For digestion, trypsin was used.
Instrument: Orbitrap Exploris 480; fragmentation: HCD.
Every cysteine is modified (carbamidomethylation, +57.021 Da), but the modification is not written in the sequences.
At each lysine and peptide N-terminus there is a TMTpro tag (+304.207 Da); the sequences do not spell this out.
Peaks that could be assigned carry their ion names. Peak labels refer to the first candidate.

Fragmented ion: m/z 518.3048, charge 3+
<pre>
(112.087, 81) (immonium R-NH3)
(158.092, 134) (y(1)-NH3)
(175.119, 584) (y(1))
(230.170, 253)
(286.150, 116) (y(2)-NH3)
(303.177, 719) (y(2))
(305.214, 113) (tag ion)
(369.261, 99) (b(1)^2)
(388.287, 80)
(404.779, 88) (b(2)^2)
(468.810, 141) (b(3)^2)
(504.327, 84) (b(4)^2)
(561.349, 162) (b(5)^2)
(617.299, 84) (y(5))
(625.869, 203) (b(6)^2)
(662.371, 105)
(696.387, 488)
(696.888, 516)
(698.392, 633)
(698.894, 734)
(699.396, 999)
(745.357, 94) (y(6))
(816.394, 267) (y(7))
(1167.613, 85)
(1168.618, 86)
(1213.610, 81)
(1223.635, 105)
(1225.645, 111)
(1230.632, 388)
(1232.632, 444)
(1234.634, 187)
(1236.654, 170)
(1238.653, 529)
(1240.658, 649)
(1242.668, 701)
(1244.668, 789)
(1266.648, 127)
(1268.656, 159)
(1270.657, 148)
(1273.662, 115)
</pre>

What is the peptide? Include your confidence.
KAQANEQR
Confidence: confident, 99%
Runners-up: nothing close